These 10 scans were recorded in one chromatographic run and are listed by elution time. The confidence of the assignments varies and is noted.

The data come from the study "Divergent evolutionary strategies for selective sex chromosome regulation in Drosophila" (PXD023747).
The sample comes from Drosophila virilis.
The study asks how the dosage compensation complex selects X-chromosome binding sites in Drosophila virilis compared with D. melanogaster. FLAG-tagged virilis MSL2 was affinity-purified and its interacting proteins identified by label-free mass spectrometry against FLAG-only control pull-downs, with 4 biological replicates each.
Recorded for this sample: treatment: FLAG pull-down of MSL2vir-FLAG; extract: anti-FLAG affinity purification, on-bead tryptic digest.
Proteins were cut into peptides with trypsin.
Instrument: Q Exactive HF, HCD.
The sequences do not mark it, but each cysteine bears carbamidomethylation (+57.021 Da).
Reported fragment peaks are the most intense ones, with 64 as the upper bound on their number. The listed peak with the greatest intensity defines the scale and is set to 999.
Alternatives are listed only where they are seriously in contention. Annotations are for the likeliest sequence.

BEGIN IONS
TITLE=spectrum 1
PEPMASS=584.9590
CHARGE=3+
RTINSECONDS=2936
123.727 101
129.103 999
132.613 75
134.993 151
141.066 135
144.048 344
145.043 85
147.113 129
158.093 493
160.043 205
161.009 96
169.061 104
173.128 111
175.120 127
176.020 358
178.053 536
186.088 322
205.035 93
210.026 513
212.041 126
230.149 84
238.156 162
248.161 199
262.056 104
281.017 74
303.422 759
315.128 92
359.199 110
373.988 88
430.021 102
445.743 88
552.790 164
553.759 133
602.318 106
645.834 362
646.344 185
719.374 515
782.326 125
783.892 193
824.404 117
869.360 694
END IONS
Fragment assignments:
y1 +K	147.11
y2 +T	248.16
y8(2+)	445.74
y10(2+) +VD	552.79
y11(2+) +V	602.32
y12(2+) +S	645.83
y13(2+) +F	719.37
y14(2+) +E	783.89
b2 +NA	186.09
b3 +E	315.13
y1-H2O	129.10
y2-H2O	230.15
y3-H2O	359.20
b2-NH3	169.06
a2	158.09
What it could be:
* NAEFSVVDRSAAQETK via the M+1 peak, probability 99%
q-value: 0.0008
Protein's organism: Drosophila virilis
Observed mass: 1751.855 Da (M+1 peak)

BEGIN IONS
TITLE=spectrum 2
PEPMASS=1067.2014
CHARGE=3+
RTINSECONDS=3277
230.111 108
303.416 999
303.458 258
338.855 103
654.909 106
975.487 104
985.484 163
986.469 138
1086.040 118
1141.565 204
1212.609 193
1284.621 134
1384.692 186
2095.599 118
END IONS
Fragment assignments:
y10	985.48
y12 +GV	1141.57
y13 +A	1212.61
y15 +TA	1384.69
What it could be:
* ASNSTTGPVAAAPTSSSALAATAAGVSTSSSSSSKK via the M+2 peak, probability 60%
Observed mass: 3198.582 Da (M+2 peak)

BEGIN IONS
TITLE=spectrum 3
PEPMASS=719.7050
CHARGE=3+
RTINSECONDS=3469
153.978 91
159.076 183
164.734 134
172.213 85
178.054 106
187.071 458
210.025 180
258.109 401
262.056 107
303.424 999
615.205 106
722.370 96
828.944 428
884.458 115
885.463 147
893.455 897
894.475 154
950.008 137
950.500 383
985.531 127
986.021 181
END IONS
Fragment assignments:
y13(2+)	828.94
y14(2+) +E	893.46
y15(2+) +I	950.01
y16(2+) +A	985.53
b2 +DA	187.07
b3 +A	258.11
y14-H2O(2+)	884.46
a2	159.08
What it could be:
* DAAIETIYDRDQTITKFR via the M+1 peak, probability 60%
Observed mass: 2156.093 Da (M+1 peak)

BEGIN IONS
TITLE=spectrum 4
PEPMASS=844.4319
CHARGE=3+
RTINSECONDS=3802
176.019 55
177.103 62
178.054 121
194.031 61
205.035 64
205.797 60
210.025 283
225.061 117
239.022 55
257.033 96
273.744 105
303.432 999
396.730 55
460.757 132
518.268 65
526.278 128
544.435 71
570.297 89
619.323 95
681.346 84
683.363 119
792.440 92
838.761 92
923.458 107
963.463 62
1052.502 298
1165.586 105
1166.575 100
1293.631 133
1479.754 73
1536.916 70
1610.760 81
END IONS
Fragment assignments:
y5	518.27
y8 +ELY	923.46
y9 +E	1052.50
y10 +L	1165.59
y11 +Q	1293.63
y13 +SV	1479.75
y14 +M	1610.76
b7	792.44
b7(2+)	396.73
b8(2+) +Q	460.76
b9(2+) +M	526.28
b11(2+) +SV	619.32
b12(2+) +Q	683.36
What it could be:
* RGKDVVHQMSVQLEELYNGATR via the M+1 peak, probability 90%
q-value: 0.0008
Protein's organism: Drosophila virilis
Observed mass: 2530.274 Da (M+1 peak)

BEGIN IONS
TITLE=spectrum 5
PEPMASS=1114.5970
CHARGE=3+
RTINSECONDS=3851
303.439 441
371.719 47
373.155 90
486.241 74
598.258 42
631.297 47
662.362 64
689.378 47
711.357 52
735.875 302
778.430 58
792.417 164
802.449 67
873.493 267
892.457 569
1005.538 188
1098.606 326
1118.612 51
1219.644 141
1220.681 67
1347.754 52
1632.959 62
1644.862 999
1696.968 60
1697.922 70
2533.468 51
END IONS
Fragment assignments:
y8	892.46
y9 +L	1005.54
y10 +L	1118.61
y11 +T	1219.64
y15	1644.86
b6	689.38
b7 +I	802.45
b8 +A	873.49
b10 +PQ	1098.61
b12(2+) +PQ	662.36
b13(2+) +M(ox)	735.88
b14(2+) +L	792.42
PQM(ox) internal	373.16
PQM(ox)L internal	486.24
What it could be:
* ILTHSHIAPQPQM(ox)LIPAEQTLLPAGYIESR via the M+1 peak, probability 90%
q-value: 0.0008
Observed mass: 3340.769 Da (M+1 peak)

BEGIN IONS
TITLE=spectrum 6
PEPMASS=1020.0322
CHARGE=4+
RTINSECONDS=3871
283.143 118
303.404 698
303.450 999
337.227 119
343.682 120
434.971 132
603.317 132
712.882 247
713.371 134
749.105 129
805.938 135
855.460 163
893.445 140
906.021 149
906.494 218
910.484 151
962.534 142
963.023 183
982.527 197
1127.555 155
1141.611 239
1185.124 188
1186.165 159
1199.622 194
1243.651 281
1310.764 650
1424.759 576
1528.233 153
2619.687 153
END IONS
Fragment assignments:
y5	603.32
y11	1199.62
y13 +PK	1424.76
y13(2+)	712.88
y15(2+) +SV	805.94
y16(2+) +V	855.46
y18(2+) +LT	962.53
y22(2+)	1141.61
y23(2+) +S	1185.12
y36(3+)	1243.65
PQG internal	283.14
What it could be:
* YALPQGYEADKVASTLSSDGVLTVSVPKPAAIEDKGNER via the M+1 peak, probability 60%
Observed mass: 4076.100 Da (M+1 peak)

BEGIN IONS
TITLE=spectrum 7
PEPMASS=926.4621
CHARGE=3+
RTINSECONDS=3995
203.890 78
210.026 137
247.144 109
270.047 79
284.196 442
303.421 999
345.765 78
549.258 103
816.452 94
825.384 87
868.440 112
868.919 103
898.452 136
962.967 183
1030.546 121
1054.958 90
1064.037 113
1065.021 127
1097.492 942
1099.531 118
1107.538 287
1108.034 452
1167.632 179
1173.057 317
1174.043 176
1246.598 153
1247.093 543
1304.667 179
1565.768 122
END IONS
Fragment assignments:
y7	816.45
y9 +DV	1030.55
y10 +H	1167.63
y11 +H	1304.67
y13 +NF	1565.77
y15(2+) +MV	898.45
y16(2+) +E	962.97
y18(2+) +TT	1064.04
y19(2+) +S	1107.54
y20(2+) +M	1173.06
y21(2+) +F	1246.60
b3 +AIV	284.20
y19(2+) M+1	1108.03
y21(2+) M+1	1247.09
What it could be:
* AIVFMSTTEMVNFHHDVLNEALTR via the M+2 peak, probability 90%
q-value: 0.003
Protein's organism: Drosophila virilis
Observed mass: 2776.364 Da (M+2 peak)

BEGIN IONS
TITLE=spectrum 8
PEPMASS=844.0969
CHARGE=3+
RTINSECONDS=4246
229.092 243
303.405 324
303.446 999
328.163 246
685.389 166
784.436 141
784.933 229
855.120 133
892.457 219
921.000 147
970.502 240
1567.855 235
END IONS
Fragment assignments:
y12(2+)	685.39
y14 +PT	1567.86
y14(2+)	784.44
y16(2+) +CI	921.00
y17(2+) +V	970.50
b2 +NN	229.09
b3 +V	328.16
y14(2+) M+1	784.93
What it could be:
* NNVMMVCIPTPDEPKALSMLLR via the M+1 peak, probability 90%
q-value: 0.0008
Protein's organism: Drosophila virilis
Observed mass: 2529.269 Da (M+1 peak)

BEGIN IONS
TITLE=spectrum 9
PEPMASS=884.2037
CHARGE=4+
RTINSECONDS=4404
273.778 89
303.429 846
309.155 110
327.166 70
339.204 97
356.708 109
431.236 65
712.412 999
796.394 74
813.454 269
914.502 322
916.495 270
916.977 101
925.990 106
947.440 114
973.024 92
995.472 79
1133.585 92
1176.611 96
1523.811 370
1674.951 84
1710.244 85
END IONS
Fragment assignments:
y3 +QQR	431.24
y6 +PLA	712.41
y6(2+)	356.71
y7 +T	813.45
y8 +T	914.50
y10 +DF	1176.61
b14	1523.81
b18-H2O(2+)	916.50
b19-H2O(2+)	973.02
PGAT internal	327.17
What it could be:
* GAVYSIDLLHFHAVPGATIFGGMDFTTPLAQQR via the M+3 peak, probability 60%
Observed mass: 3532.786 Da (M+3 peak)

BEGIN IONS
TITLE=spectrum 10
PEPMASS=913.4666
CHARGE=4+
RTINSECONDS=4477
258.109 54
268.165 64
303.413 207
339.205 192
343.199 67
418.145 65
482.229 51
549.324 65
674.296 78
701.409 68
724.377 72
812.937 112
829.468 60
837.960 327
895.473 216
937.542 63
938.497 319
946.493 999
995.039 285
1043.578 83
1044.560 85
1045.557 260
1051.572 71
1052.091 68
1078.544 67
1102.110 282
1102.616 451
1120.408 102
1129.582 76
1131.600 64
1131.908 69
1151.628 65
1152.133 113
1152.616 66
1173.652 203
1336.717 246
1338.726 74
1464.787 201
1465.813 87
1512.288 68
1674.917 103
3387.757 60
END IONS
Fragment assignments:
y4	549.32
y7 +PNW	946.49
y8 +V	1045.56
y9 +K	1173.65
y10 +Y	1336.72
y11 +Q	1464.79
y13 +PL	1674.92
y13(2+)	837.96
y15(2+) +SN	938.50
y16(2+) +I	995.04
y17(2+) +I	1051.57
y18(2+) +T	1102.11
y19(2+) +V	1151.63
b3 +AGE	258.11
b4 +C	418.15
b10	1120.41
b12(2+) +KV	674.30
y11-NH3(2+)	724.38
PLQ internal	339.21
VDK internal	343.20
y18(2+) M+1	1102.62
y19(2+) M+1	1152.13
What it could be:
* AGECTEEEVDKVVTIISNPLQYKVPNWFLNR via the M+2 peak, probability 99%
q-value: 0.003
Protein's organism: Drosophila virilis
Observed mass: 3649.837 Da (M+2 peak)